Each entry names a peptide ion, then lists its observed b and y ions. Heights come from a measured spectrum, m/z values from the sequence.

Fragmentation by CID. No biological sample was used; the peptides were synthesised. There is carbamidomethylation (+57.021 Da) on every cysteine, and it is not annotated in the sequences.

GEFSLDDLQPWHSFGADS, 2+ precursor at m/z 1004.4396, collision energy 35
(1716.765,2) b15
(1674.740,3) y15
(1659.744,15) b14
(1587.707,6) y14
(1512.675,3) b13
(1474.623,15) y13
(1425.643,5) b12
(1359.596,19) y12
(1288.584,11) b11
(1244.569,16) y11
(1131.485,24) y10
(1102.505,5) b10
(951.918,100) b17²⁺
(911.408,19) y16²⁺
(906.374,7) y8
(894.405,64) b16²⁺
(877.394,43) b8
(858.886,44) b15²⁺
(837.873,9) y15²⁺
(830.376,17) b14²⁺
(764.310,8) b7
(756.841,1) b13²⁺
(720.295,33) y7
(713.325,5) b12²⁺
(649.283,11) b6
(583.236,5) y6
(534.256,8) b5
(496.204,4) y5
(421.172,9) b4

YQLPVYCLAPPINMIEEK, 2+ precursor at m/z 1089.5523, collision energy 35
(1773.907,10) b15
(1577.770,5) y13
(1415.739,8) b12
(1414.707,8) y12
(1254.676,6) y11
(1205.602,1) b10
(1141.592,19) y10
(1108.550,30) b9
(1070.555,100) y9
(1037.512,10) b8
(973.502,3) y8
(943.991,21) y16²⁺
(924.428,4) b7
(887.449,25) y15²⁺
(764.398,5) b6
(763.365,3) y6
(649.323,1) y5
(601.334,2) b5
(405.198,2) y3

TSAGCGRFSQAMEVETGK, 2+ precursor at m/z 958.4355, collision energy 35
(1769.758,12) b17
(1712.737,17) b16
(1611.689,71) b15
(1482.646,64) b14
(1439.695,22) y13
(1383.578,100) b13
(1254.535,50) b12
(1226.572,24) y11
(1123.495,34) b11
(1079.504,12) y10
(1052.458,64) b10
(992.472,7) y9
(924.399,14) b9
(907.912,12) y17²⁺
(885.383,17) b17²⁺
(864.413,60) y8
(856.872,12) b16²⁺
(837.367,12) b8
(828.877,31) y15²⁺
(806.348,12) b15²⁺
(800.366,10) y14²⁺
(793.376,53) y7
(741.827,21) b14²⁺
(720.351,7) y13²⁺
(692.293,17) b13²⁺
(690.299,12) b7
(662.336,29) y6
(627.771,7) b12²⁺
(613.790,5) y11²⁺
(562.251,7) b11²⁺
(540.255,2) y10²⁺
(534.198,9) b6
(533.293,38) y5
(526.733,3) b10²⁺
(496.740,2) y9²⁺
(477.176,3) b5
(434.225,24) y4
(305.182,31) y3

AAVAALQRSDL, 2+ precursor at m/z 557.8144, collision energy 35
(983.527,13) b10
(972.547,1) y9
(873.479,13) y8
(868.500,14) b9
(802.442,13) y7
(781.468,14) b8
(731.405,20) y6
(625.367,9) b7
(618.321,20) y5
(522.296,4) y10²⁺
(497.308,19) b6
(492.267,100) b10²⁺
(490.262,15) y4
(486.777,19) y9²⁺
(437.243,2) y8²⁺
(434.754,12) b9²⁺
(391.238,7) b8²⁺
(384.224,12) b5
(334.161,4) y3
(313.187,7) b4
(247.129,6) y2
(242.150,7) b3

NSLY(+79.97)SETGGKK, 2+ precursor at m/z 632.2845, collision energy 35
(1149.519,1) y10
(1117.456,9) b10
(1062.487,28) y9
(989.361,2) b9
(949.403,100) y8
(932.340,5) b8
(875.318,4) b7
(774.271,4) b6
(706.373,46) y7
(645.228,1) b5
(619.341,7) y6
(575.263,57) y10²⁺
(559.232,4) b10²⁺
(558.196,24) b4
(531.747,77) y9²⁺
(490.298,18) y5
(475.205,7) y8²⁺
(389.251,12) y4
(332.229,4) y3
(315.166,18) b3
(275.208,1) y2
(202.082,5) b2

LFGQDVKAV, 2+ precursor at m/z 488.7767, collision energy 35
(863.462,7) y8
(859.467,13) b8
(788.430,11) b7
(716.394,100) y7
(660.335,12) b6
(659.372,4) y6
(561.267,9) b5
(531.314,11) y5
(446.240,5) b4
(432.235,10) y8²⁺
(430.237,21) b8²⁺
(416.287,20) y4
(394.719,1) b7²⁺
(358.701,1) y7²⁺
(318.181,5) b3
(317.218,14) y3
(261.160,30) b2
(189.123,6) y2

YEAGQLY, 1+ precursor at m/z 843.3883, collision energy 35
(680.325,2) y6
(662.314,100) b6
(551.282,28) y5
(549.230,28) b5
(480.245,3) y4
(423.224,3) y3
(421.172,5) b4
(364.150,8) b3
(295.165,2) y2
(293.113,5) b2

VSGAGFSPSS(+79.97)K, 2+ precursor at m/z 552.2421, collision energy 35
(1004.408,19) y10
(957.371,12) b10
(917.376,77) y9
(860.355,25) y8
(790.373,32) b9
(789.318,100) y7
(732.296,26) y6
(703.341,2) b8
(606.288,2) b7
(585.228,43) y5
(519.256,45) b6
(502.708,69) y10²⁺
(498.196,6) y4
(459.192,49) y9²⁺
(430.681,12) y8²⁺
(401.143,8) y3
(372.188,14) b5
(366.652,1) y6²⁺
(315.166,25) b4
(314.111,2) y2
(293.118,3) y5²⁺
(244.129,15) b3
(187.108,21) b2

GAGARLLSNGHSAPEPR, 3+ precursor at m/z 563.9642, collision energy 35
(1192.618,2) b13
(897.490,7) b10
(840.469,3) b9
(781.413,4) y15²⁺
(752.903,2) y14²⁺
(726.426,1) b8
(709.860,100) b15²⁺
(656.336,19) y6
(639.394,4) b7
(596.813,11) b13²⁺
(582.791,3) y11²⁺
(569.304,3) y5
(526.310,4) b6
(517.778,18) b11²⁺
(498.267,16) y4
(425.712,2) y8²⁺
(397.201,2) y7²⁺
(272.172,58) y2
(175.119,3) y1

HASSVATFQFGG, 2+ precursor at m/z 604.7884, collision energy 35
(1076.516,2) b10
(929.448,47) b9
(826.409,2) y8
(801.389,26) b8
(727.341,13) y7
(656.304,16) y6
(654.321,26) b7
(567.272,27) b11²⁺
(555.256,27) y5
(553.273,27) b6
(538.762,100) b10²⁺
(482.236,11) b5
(465.227,8) b9²⁺
(408.188,11) y4
(401.198,3) b8²⁺
(383.167,1) b4
(280.129,17) y3
(277.140,1) b6²⁺

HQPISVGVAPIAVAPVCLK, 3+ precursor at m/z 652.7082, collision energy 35
(1170.663,2) b12
(1099.626,1) b11
(1067.628,30) y10
(970.575,4) y9
(910.029,1) y18²⁺
(905.506,17) b18²⁺
(889.489,59) b9
(857.491,28) y8
(848.964,5) b17²⁺
(846.000,2) y17²⁺
(818.452,15) b8
(797.473,2) y16²⁺
(786.454,51) y7
(768.948,7) b16²⁺
(740.931,1) y15²⁺
(719.383,12) b7
(697.415,1) y14²⁺
(687.386,49) y6
(670.888,97) b14²⁺
(662.362,20) b6
(635.369,100) b13²⁺
(619.370,4) y12²⁺
(616.349,91) y5
(585.835,50) b12²⁺
(569.836,13) y11²⁺
(563.294,4) b5
(550.317,19) b11²⁺
(534.318,75) y10²⁺
(519.296,3) y4
(493.775,15) b10²⁺
(485.791,2) y9²⁺
(476.262,8) b4
(445.248,16) b9²⁺
(429.249,1) y8²⁺
(420.228,4) y3
(409.730,15) b8²⁺
(393.731,1) y7²⁺
(360.195,2) b7²⁺
(308.678,2) y5²⁺
(282.150,5) b5²⁺
(266.125,1) b2

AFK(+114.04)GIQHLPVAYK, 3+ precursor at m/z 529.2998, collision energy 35
(1009.558,1) b8
(955.536,1) y8
(896.474,2) b7
(827.477,11) y7
(759.415,6) b6
(757.928,11) y12²⁺
(720.393,9) b12²⁺
(690.419,13) y6
(684.393,100) y11²⁺
(638.862,12) b11²⁺
(631.356,5) b5
(603.343,4) b10²⁺
(577.334,67) y5
(563.324,95) y10²⁺
(518.272,3) b4
(505.283,55) b8²⁺
(480.282,3) y4
(478.272,3) y8²⁺
(461.251,32) b3
(448.741,25) b7²⁺
(414.242,14) y7²⁺
(381.213,4) y3
(380.211,2) b6²⁺
(345.713,3) y6²⁺
(316.182,2) b5²⁺
(310.176,2) y2
(289.171,2) y5²⁺
(219.113,10) b2
(191.110,13) y3²⁺

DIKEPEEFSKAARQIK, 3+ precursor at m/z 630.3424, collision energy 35
(901.558,2) y8
(871.957,8) b15²⁺
(841.394,2) b7
(830.954,76) y14²⁺
(815.415,3) b14²⁺
(814.526,5) y7
(766.907,100) y13²⁺
(712.351,2) b6
(702.386,82) y12²⁺
(686.431,7) y6
(653.859,2) y11²⁺
(615.394,9) y5
(602.298,6) b10²⁺
(589.338,10) y10²⁺
(544.357,5) y4
(524.817,9) y9²⁺
(486.256,14) b4
(451.283,2) y8²⁺
(407.767,2) y7²⁺
(357.213,3) b3
(260.197,2) y2
(229.118,1) b2